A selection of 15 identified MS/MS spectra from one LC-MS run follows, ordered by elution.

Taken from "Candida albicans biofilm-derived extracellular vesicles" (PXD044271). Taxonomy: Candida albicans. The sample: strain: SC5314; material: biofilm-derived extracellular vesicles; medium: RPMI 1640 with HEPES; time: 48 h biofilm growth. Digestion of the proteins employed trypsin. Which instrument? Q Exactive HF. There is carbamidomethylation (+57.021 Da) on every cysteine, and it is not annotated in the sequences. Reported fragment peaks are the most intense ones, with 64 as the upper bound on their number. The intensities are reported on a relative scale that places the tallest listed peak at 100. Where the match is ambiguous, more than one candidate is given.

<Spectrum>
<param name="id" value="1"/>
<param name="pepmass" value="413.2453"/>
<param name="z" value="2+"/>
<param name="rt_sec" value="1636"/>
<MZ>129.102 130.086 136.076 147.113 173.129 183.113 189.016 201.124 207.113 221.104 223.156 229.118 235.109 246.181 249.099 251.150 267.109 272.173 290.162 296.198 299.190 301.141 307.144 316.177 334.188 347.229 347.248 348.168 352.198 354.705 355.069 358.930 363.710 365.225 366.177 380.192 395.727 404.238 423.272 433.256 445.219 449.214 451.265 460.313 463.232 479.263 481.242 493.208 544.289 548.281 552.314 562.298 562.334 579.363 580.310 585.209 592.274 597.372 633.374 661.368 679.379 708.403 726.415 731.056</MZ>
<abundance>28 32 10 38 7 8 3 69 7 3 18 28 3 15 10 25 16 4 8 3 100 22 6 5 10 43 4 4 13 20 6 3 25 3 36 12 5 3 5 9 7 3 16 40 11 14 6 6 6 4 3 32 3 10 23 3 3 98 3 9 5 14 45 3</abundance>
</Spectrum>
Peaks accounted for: 147.11 = y1 +K, 246.18 = y2 +V, 347.23 = y3 +T, 460.31 = y4 +I, 597.37 = y5 +H, 299.19 = y5++, 726.42 = y6 +E, 363.71 = y6++, 229.12 = b2 +VE, 366.18 = b3 +H, 479.26 = b4 +I, 580.31 = b5 +T, 679.38 = b6 +V, 129.10 = y1-H2O, 130.09 = y1-NH3, 579.36 = y5-H2O, 708.40 = y6-H2O, 354.71 = y6-H2O++, 348.17 = b3-H2O, 562.30 = b5-H2O, 661.37 = b6-H2O, 201.12 = a2, 451.27 = a4, 552.31 = a5, 404.24 = precursor-H2O++, 223.16 = HI-CO internal, 249.10 = EH-H2O internal, 251.15 = HI internal, 267.11 = EH internal, 334.19 = HIT-H2O internal, 352.20 = HIT internal, 380.19 = EHI internal, 481.24 = EHIT internal
Possible peptides:
1. VEHITVK (99%)
Mods: none
Calculated mass: 824.4756 Da

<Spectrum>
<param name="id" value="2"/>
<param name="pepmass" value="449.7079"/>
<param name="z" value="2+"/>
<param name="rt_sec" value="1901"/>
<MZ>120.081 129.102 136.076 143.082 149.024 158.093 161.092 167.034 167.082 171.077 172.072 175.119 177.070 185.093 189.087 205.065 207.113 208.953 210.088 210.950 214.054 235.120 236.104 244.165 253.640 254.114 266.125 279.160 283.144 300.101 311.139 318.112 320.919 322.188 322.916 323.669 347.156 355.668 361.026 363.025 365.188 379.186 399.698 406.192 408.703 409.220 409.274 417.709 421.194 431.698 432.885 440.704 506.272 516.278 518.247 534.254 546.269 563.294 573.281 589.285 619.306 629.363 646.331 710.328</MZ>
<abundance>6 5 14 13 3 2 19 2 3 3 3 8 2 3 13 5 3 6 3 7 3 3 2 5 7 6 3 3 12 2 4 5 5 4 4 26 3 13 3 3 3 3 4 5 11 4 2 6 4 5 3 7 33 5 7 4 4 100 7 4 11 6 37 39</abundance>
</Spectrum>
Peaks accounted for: 175.12 = y1 +R, 322.19 = y2 +F, 409.22 = y3 +S, 506.27 = y4 +P, 253.64 = y4++, 563.29 = y5 +G, 710.33 = y6 +M[Oxidation], 355.67 = y6++, 406.19 = y7++ +T, 189.09 = b2 +ST, 158.09 = y1-NH3, 546.27 = y5-NH3, 646.33 = y6-CH4SO, 323.67 = y6-CH4SO++, 347.16 = y6-NH3++, 171.08 = b2-H2O, 318.11 = b3-H2O, 161.09 = a2, 417.71 = precursor-CH4SO++, 440.70 = precursor-H2O++, 167.08 = PS-H2O internal, 177.07 = M[Oxidation]G-CO internal, 185.09 = PS internal, 205.07 = M[Oxidation]G internal, 120.08 = imm(F)
Possible peptides:
1. STM[Oxidation]GPSFR (99%)
Mods: oxidation on M3
Calculated mass: 897.4015 Da

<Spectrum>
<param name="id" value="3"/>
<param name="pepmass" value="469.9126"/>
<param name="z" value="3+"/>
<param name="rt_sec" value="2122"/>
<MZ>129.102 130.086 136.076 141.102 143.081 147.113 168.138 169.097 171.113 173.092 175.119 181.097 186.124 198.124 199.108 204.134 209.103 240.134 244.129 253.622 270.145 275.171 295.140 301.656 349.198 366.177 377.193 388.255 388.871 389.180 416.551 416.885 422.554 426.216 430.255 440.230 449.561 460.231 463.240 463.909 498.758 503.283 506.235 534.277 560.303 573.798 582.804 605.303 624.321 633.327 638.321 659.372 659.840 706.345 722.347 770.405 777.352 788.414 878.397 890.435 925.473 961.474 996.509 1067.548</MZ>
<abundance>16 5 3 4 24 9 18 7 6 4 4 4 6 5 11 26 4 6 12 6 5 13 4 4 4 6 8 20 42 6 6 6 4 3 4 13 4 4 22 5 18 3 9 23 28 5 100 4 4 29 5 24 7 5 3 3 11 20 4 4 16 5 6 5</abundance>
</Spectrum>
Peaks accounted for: 147.11 = y1 +K, 204.13 = y2 +G, 275.17 = y3 +A, 388.26 = y4 +L, 503.28 = y5 +D, 560.30 = y6 +G, 659.37 = y7 +V, 788.41 = y8 +E, 925.47 = y9 +H, 463.24 = y9++, 996.51 = y10 +A, 498.76 = y10++, 1067.55 = y11 +A, 534.28 = y11++, 582.80 = y12++ +P, 388.87 = y12+++, 633.33 = y13++ +T, 422.55 = y13+++, 143.08 = b2 +AA, 244.13 = b3 +T, 129.10 = y1-H2O, 130.09 = y1-NH3, 186.12 = y2-H2O, 770.41 = y8-H2O, 573.80 = y12-H2O++, 624.32 = y13-H2O++, 659.84 = y14-H2O++, 301.66 = b7-H2O++, 366.18 = b8-H2O++, 463.91 = precursor-H2O+++, 141.10 = PA-CO internal, 169.10 = PA internal, 171.11 = TP-CO internal, 173.09 = AT internal, 181.10 = TP-H2O internal, 199.11 = TP internal, 209.10 = AH internal, 240.13 = PAA internal, 270.15 = ATP internal, 377.19 = PAAH internal, 506.24 = PAAHE internal, 605.30 = PAAHEV internal
Possible peptides:
1. AATPAAHEVGDLAGK (99%)
Mods: none
Calculated mass: 1406.7154 Da

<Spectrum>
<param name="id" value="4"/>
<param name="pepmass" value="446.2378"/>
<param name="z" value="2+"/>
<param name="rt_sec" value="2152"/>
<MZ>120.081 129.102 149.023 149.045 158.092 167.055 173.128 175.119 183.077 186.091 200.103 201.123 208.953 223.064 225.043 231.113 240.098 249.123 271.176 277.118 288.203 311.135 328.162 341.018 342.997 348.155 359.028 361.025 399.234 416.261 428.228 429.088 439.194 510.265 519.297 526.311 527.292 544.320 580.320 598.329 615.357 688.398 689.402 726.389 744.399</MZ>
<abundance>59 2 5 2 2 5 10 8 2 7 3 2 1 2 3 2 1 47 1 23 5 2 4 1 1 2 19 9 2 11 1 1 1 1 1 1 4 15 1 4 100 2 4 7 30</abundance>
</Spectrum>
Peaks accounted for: 175.12 = y1 +R, 288.20 = y2 +L, 416.26 = y3 +Q, 544.32 = y4 +Q, 615.36 = y5 +A, 744.40 = y6 +E, 277.12 = b2 +FE, 348.16 = b3 +A, 158.09 = y1-NH3, 271.18 = y2-NH3, 399.23 = y3-NH3, 526.31 = y4-H2O, 527.29 = y4-NH3, 598.33 = y5-NH3, 726.39 = y6-H2O, 249.12 = a2, 200.10 = AQ internal, 328.16 = AQQ internal, 120.08 = imm(F)
Possible peptides:
1. FEAQQLR (99%)
Mods: none
Calculated mass: 890.4610 Da

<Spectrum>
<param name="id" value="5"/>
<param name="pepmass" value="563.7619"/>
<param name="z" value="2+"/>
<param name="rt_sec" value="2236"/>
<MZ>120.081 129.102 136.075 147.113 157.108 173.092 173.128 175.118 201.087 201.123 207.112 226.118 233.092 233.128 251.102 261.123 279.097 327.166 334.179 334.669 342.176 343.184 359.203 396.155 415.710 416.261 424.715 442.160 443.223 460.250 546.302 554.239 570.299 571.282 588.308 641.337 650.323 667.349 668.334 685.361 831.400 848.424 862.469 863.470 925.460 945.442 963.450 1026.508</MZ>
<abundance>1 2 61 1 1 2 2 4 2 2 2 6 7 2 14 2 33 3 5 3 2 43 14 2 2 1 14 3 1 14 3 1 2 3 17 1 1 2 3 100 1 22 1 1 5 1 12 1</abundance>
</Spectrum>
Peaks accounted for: 175.12 = y1 +R, 359.20 = y3 +PS, 460.25 = y4 +T, 588.31 = y5 +Q, 685.36 = y6 +P, 343.18 = y6++, 848.42 = y7 +Y, 424.72 = y7++, 963.45 = y8 +D, 279.10 = b2 +YD, 442.16 = b3 +Y, 157.11 = y1-H2O, 342.18 = y3-NH3, 443.22 = y4-NH3, 570.30 = y5-H2O, 571.28 = y5-NH3, 667.35 = y6-H2O, 668.33 = y6-NH3, 334.18 = y6-H2O++, 334.67 = y6-NH3++, 831.40 = y7-NH3, 415.71 = y7-H2O++, 945.44 = y8-H2O, 251.10 = a2, 226.12 = PQ internal, 233.13 = YP-CO internal, 261.12 = YP internal, 327.17 = PQT internal, 136.08 = imm(Y)
Possible peptides:
1. YDYPQTPSR (99%)
Mods: none
Calculated mass: 1125.5091 Da

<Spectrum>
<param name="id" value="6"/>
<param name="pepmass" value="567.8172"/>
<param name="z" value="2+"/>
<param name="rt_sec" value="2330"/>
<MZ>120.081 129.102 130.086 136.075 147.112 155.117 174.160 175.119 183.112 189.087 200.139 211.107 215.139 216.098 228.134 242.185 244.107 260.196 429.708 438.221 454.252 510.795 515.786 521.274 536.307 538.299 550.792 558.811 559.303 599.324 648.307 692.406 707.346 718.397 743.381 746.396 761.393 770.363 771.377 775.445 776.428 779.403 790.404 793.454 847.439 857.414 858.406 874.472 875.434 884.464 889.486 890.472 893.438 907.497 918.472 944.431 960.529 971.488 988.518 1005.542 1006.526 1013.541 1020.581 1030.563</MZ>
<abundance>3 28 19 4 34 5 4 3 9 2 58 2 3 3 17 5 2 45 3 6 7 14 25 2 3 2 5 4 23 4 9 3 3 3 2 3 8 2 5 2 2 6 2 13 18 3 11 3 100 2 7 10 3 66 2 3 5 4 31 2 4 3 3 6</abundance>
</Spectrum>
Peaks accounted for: 147.11 = y1 +K, 260.20 = y2 +I, 536.31 = y4 +FE, 692.41 = y5 +R, 793.45 = y6 +T, 907.50 = y7 +N, 454.25 = y7++, 1020.58 = y8 +L, 510.80 = y8++, 228.13 = b2 +NL, 599.32 = b5 +NTR, 746.40 = b6 +F, 875.43 = b7 +E, 438.22 = b7++, 988.52 = b8 +I, 129.10 = y1-H2O, 130.09 = y1-NH3, 242.19 = y2-H2O, 775.45 = y6-H2O, 776.43 = y6-NH3, 889.49 = y7-H2O, 890.47 = y7-NH3, 211.11 = b2-NH3, 858.41 = b7-NH3, 429.71 = b7-NH3++, 971.49 = b8-NH3, 200.14 = a2, 718.40 = a6, 847.44 = a7, 960.53 = a8, 558.81 = precursor-H2O++, 559.30 = precursor-NH3++, 216.10 = NT internal, 120.08 = imm(F)
Possible peptides:
1. NLNTRFEIK (99%)
Mods: none
Calculated mass: 1133.6193 Da

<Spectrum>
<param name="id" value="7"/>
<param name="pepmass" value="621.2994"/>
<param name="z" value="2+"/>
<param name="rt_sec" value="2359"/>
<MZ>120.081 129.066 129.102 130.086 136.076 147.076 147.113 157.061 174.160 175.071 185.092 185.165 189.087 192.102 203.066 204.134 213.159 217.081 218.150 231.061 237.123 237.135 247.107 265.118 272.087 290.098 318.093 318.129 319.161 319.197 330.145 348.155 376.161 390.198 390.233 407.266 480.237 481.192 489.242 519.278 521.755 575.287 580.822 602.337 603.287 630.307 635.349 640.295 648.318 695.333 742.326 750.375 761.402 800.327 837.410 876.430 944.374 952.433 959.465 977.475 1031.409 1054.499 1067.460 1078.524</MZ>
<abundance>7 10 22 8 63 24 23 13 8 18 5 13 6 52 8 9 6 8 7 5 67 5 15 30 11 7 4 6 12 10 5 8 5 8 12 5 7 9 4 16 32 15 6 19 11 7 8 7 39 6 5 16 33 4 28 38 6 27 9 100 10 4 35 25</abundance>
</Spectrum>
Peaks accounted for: 147.11 = y1 +K, 218.15 = y2 +A, 319.20 = y3 +T, 390.23 = y4 +A, 519.28 = y5 +E, 648.32 = y6 +E, 761.40 = y7 +I, 876.43 = y8 +D, 977.48 = y9 +T, 489.24 = y9++, 1078.52 = y10 +T, 265.12 = b2 +YT, 481.19 = b4 +TD, 129.10 = y1-H2O, 130.09 = y1-NH3, 630.31 = y6-H2O, 959.47 = y9-H2O, 480.24 = y9-H2O++, 247.11 = b2-H2O, 348.16 = b3-H2O, 237.12 = a2, 189.09 = TD-CO internal, 217.08 = TD internal, 318.13 = TTD internal, 136.08 = imm(Y)
Possible peptides:
1. YTTDIEEATAK (99%)
Mods: none
Calculated mass: 1240.5823 Da

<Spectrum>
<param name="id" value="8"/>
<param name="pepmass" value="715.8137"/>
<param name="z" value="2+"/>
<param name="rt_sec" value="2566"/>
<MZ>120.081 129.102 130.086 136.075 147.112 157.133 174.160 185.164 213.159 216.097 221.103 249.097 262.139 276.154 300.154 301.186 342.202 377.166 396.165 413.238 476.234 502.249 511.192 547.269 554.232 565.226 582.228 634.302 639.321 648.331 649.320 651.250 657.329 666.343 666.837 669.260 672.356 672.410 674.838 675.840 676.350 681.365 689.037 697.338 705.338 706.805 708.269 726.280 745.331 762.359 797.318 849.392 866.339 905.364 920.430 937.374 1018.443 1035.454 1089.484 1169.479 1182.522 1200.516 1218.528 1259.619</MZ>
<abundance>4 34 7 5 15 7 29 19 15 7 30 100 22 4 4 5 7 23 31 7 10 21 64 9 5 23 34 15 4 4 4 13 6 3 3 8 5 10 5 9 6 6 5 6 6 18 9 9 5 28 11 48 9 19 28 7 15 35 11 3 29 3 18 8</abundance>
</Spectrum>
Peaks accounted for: 147.11 = y1 +K, 262.14 = y2 +D, 377.17 = y3 +D, 476.23 = y4 +V, 547.27 = y5 +A, 634.30 = y6 +S, 705.34 = y7 +A, 762.36 = y8 +G, 849.39 = y9 +S, 920.43 = y10 +A, 1035.45 = y11 +D, 1182.52 = y12 +F, 249.10 = b2 +[Gln->pyro-Glu]-QH, 396.17 = b3 +F, 511.19 = b4 +D, 582.23 = b5 +A, 669.26 = b6 +S, 726.28 = b7 +G, 797.32 = b8 +A, 1169.48 = b12, 129.10 = y1-H2O, 130.09 = y1-NH3, 745.33 = y8-NH3, 651.25 = b6-H2O, 708.27 = b7-H2O, 866.34 = b9-H2O, 937.37 = b10-H2O, 221.10 = a2, 554.23 = a5, 706.81 = precursor-H2O++, 216.10 = ASG internal, 120.08 = imm(F)
Possible peptides:
1. [Gln->pyro-Glu]-QHFDASGASAVDDK (99%)
Mods: cyclisation to pyroglutamate on the N-terminus
Calculated mass: 1429.6110 Da

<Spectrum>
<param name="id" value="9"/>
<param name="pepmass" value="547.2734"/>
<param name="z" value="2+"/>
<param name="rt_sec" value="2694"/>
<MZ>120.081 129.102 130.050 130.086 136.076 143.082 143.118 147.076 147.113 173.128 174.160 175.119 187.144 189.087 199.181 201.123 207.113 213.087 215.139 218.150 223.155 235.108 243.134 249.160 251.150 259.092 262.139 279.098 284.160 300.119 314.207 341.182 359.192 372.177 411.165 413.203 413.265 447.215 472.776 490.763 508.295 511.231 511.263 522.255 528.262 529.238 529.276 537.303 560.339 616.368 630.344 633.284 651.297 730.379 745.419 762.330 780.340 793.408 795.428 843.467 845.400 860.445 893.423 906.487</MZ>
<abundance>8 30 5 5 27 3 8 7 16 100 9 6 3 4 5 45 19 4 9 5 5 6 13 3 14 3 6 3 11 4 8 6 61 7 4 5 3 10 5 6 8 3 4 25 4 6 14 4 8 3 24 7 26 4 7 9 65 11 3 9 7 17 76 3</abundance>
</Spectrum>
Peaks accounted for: 147.11 = y1 +K, 262.14 = y2 +D, 359.19 = y3 +P, 522.26 = y4 +Y, 651.30 = y5 +E, 780.34 = y6 +E, 893.42 = y7 +I, 447.22 = y7++, 201.12 = b2 +SL, 314.21 = b3 +I, 129.10 = y1-H2O, 130.09 = y1-NH3, 341.18 = y3-H2O, 633.28 = y5-H2O, 762.33 = y6-H2O, 173.13 = a2, 213.09 = PD internal, 215.14 = IE-CO internal, 243.13 = IE internal, 259.09 = EE internal, 372.18 = IEE internal, 136.08 = imm(Y)
Possible peptides:
1. SLIEEYPDK (99%)
Mods: none
Calculated mass: 1092.5339 Da

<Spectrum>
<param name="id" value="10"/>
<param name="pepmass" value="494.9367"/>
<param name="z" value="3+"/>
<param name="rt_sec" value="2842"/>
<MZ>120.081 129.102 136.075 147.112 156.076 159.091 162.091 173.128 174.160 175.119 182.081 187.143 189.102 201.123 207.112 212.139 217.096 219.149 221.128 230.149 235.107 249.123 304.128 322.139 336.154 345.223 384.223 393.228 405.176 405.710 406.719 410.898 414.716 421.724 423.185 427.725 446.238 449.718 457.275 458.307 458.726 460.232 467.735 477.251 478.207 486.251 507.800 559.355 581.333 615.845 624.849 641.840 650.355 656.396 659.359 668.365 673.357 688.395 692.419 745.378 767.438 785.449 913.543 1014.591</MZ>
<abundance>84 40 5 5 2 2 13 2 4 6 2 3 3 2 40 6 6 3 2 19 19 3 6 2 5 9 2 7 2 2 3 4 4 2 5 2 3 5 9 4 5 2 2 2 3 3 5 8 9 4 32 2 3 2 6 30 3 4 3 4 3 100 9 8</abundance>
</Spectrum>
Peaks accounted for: 175.12 = y1 +R, 345.22 = y3 +GL, 458.31 = y4 +I, 559.36 = y5 +T, 688.40 = y6 +E, 785.45 = y7 +P, 393.23 = y7++, 913.54 = y8 +K, 457.28 = y8++, 1014.59 = y9 +T, 507.80 = y9++, 581.33 = y10++ +F, 624.85 = y11++ +S, 668.37 = y12++ +S, 235.11 = b2 +FS, 322.14 = b3 +S, 767.44 = y7-H2O, 384.22 = y7-H2O++, 615.85 = y11-H2O++, 659.36 = y12-H2O++, 217.10 = b2-H2O, 304.13 = b3-H2O, 207.11 = a2, 212.14 = TK-H2O internal, 221.13 = FT-CO internal, 230.15 = TK internal, 249.12 = FT internal, 336.15 = SFT internal, 423.19 = SSFT internal, 120.08 = imm(F)
Possible peptides:
1. FSSFTKPETIGLR (99%)
Mods: none
Calculated mass: 1481.7878 Da

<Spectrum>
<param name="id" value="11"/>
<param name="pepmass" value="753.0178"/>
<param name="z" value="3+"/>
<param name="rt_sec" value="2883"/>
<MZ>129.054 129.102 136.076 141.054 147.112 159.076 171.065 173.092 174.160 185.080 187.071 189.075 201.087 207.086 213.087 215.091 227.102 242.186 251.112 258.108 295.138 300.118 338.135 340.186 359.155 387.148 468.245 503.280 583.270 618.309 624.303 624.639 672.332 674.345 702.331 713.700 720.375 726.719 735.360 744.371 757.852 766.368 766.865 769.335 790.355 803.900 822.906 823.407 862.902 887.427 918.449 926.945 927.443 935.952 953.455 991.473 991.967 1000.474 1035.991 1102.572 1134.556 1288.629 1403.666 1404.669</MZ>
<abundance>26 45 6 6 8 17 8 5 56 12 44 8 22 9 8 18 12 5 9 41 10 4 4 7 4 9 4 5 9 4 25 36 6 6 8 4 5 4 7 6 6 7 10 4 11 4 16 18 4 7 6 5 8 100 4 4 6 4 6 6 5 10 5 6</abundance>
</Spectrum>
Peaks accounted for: 147.11 = y1 +K, 503.28 = y4 +NIE, 618.31 = y5 +D, 790.36 = y7 +GD, 918.45 = y8 +K, 1102.57 = y10 +AL, 1288.63 = y12 +GE, 1403.67 = y13 +D, 702.33 = y13++, 766.37 = y14++ +Q, 822.91 = y15++ +I, 887.43 = y16++ +E, 935.95 = y17++ +P, 1000.47 = y18++ +E, 1035.99 = y19++ +A, 187.07 = b2 +DA, 258.11 = b3 +A, 387.15 = b4 +E, 129.10 = y1-H2O, 757.85 = y14-NH3++, 926.95 = y17-H2O++, 927.44 = y17-NH3++, 991.47 = y18-H2O++, 991.97 = y18-NH3++, 159.08 = a2, 359.16 = a4, 173.09 = AE-CO internal, 201.09 = AE internal, 227.10 = EP internal, 242.19 = LK internal, 340.19 = PEI internal, 468.25 = PEIQ internal, 583.27 = PEIQD internal, 766.87 = y14++ 13C, 823.41 = y15++ 13C, 1404.67 = y13 13C
Possible peptides:
1. DAAEPEIQDGEALKGDDNIEK (99%)
Mods: none
Calculated mass: 2256.0394 Da

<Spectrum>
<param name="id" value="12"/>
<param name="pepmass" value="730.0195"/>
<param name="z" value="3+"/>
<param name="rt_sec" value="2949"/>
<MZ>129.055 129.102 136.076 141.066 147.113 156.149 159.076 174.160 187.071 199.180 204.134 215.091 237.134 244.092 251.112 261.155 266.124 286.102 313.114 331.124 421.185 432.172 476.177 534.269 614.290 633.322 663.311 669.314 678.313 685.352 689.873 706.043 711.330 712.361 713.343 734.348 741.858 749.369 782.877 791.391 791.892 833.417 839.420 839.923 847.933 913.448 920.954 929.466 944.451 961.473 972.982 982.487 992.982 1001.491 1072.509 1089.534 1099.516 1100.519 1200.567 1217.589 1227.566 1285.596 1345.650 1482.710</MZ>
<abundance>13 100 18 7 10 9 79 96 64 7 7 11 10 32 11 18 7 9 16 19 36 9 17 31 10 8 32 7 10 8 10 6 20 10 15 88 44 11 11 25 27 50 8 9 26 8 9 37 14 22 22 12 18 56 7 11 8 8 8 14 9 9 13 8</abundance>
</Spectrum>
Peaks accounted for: 147.11 = y1 +K, 204.13 = y2 +G, 261.16 = y3 +G, 421.19 = y4 +C, 534.27 = y5 +I, 663.31 = y6 +E, 734.35 = y7 +A, 833.42 = y8 +V, 961.47 = y9 +Q, 1089.53 = y10 +Q, 1217.59 = y11 +Q, 1345.65 = y12 +Q, 1482.71 = y13 +H, 741.86 = y13++, 791.39 = y14++ +V, 847.93 = y15++ +I, 929.47 = y16++ +Y, 972.98 = y17++ +S, 1001.49 = y18++ +G, 187.07 = b2 +DA, 244.09 = b3 +G, 331.12 = b4 +S, 1099.52 = b10, 1227.57 = b11 +Q, 614.29 = b11++, 678.31 = b12++ +Q, 129.10 = y1-H2O, 944.45 = y9-NH3, 1072.51 = y10-NH3, 1200.57 = y11-NH3, 782.88 = y14-NH3++, 839.42 = y15-NH3++, 920.95 = y16-NH3++, 313.11 = b4-H2O, 476.18 = b5-H2O, 669.31 = b12-H2O++, 159.08 = a2, 237.13 = VH internal, 266.12 = HQ internal, 136.08 = imm(Y), 791.89 = y14++ 13C, 839.92 = y15-NH3++ 13C, 1100.52 = b10 13C
Possible peptides:
1. DAGSYIVHQQQQVAEICGGK (99%)
Mods: only the fixed ones
Calculated mass: 2187.0379 Da

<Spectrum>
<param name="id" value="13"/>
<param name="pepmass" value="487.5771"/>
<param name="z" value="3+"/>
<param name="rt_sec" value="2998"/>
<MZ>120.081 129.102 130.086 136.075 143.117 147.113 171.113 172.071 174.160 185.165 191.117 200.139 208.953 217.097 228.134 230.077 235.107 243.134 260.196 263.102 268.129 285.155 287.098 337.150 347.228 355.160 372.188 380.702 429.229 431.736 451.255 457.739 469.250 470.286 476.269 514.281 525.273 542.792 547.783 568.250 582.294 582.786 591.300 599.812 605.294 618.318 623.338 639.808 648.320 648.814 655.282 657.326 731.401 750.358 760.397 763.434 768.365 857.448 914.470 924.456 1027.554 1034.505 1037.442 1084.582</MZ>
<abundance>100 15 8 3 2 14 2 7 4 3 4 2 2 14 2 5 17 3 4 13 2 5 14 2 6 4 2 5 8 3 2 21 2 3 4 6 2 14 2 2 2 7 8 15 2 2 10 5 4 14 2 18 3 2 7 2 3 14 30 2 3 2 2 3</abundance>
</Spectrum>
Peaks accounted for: 147.11 = y1 +K, 260.20 = y2 +L, 347.23 = y3 +S, 476.27 = y4 +E, 623.34 = y5 +F, 760.40 = y6 +H, 380.70 = y6++, 857.45 = y7 +P, 429.23 = y7++, 914.47 = y8 +G, 457.74 = y8++, 1027.55 = y9 +L, 514.28 = y9++, 1084.58 = y10 +G, 542.79 = y10++, 599.81 = y11++ +N, 657.33 = y12++ +D, 263.10 = b2 +FD, 129.10 = y1-H2O, 130.09 = y1-NH3, 372.19 = y6-NH3++, 591.30 = y11-NH3++, 648.32 = y12-H2O++, 235.11 = a2, 143.12 = GL-CO internal, 171.11 = GL internal, 172.07 = NG internal, 228.13 = GLG internal, 230.08 = DN internal, 285.16 = NGL internal, 287.10 = DNG internal, 120.08 = imm(F)
Possible peptides:
1. FDNGLGPHFESLK (99%)
Mods: none
Calculated mass: 1459.7096 Da

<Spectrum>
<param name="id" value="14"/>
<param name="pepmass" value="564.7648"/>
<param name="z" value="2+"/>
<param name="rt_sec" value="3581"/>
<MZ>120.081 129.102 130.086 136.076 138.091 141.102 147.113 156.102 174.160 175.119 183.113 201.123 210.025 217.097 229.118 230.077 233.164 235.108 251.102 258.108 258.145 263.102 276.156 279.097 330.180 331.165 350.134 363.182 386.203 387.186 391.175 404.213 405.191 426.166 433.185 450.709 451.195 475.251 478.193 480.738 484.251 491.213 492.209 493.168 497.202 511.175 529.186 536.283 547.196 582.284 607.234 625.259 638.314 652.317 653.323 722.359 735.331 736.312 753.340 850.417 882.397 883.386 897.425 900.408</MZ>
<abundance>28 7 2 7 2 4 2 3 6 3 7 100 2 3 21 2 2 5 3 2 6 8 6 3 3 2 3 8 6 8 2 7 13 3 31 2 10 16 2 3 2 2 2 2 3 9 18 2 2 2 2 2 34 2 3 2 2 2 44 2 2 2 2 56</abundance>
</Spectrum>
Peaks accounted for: 147.11 = y1 +K, 276.16 = y2 +E, 404.21 = y3 +Q, 475.25 = y4 +A, 638.31 = y5 +Y, 753.34 = y6 +D, 900.41 = y7 +F, 450.71 = y7++, 229.12 = b2 +DL, 491.21 = b4 +FD, 129.10 = y1-H2O, 130.09 = y1-NH3, 258.15 = y2-H2O, 386.20 = y3-H2O, 387.19 = y3-NH3, 735.33 = y6-H2O, 736.31 = y6-NH3, 882.40 = y7-H2O, 883.39 = y7-NH3, 201.12 = a2, 235.11 = YA internal, 251.10 = DY-CO internal, 258.11 = QE internal, 263.10 = FD internal, 279.10 = DY internal, 350.13 = DYA internal, 426.17 = FDY internal, 478.19 = DYAQ internal, 492.21 = YAQE internal, 497.20 = FDYA internal, 120.08 = imm(F), 136.08 = imm(Y)
Possible peptides:
1. DLFDYAQEK (99%)
Mods: none
Calculated mass: 1127.5135 Da

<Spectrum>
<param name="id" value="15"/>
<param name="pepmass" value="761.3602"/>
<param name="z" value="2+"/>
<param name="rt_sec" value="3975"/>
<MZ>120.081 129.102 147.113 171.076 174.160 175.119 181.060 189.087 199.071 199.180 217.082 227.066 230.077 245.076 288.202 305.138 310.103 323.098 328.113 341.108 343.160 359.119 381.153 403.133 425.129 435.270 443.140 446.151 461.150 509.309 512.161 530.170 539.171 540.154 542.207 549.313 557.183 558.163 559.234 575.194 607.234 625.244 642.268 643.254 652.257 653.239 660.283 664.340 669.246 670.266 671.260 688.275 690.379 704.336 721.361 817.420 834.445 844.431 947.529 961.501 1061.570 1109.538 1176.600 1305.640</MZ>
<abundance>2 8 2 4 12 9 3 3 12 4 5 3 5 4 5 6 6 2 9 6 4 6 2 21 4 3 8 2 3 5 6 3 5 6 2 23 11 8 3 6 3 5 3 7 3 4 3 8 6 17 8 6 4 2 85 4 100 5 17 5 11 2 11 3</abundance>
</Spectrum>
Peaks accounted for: 175.12 = y1 +R, 288.20 = y2 +L, 435.27 = y3 +F, 549.31 = y4 +N, 664.34 = y5 +D, 721.36 = y6 +G, 834.45 = y7 +L, 947.53 = y8 +I, 1061.57 = y9 +N, 1176.60 = y10 +D, 1305.64 = y11 +E, 217.08 = b2 +ES, 461.15 = b4 +ED, 575.19 = b5 +N, 688.28 = b6 +I, 704.34 = y6-NH3, 817.42 = y7-NH3, 199.07 = b2-H2O, 328.11 = b3-H2O, 443.14 = b4-H2O, 557.18 = b5-H2O, 558.16 = b5-NH3, 670.27 = b6-H2O, 189.09 = a2, 660.28 = a6, 227.07 = ED-H2O internal, 230.08 = DN internal, 245.08 = ED internal, 341.11 = EDN-H2O internal, 343.16 = DNI internal, 359.12 = EDN internal, 446.15 = SEDN internal, 120.08 = imm(F)
Possible peptides:
1. ESEDNILGDNFLR (99%)
Mods: none
Calculated mass: 1520.7107 Da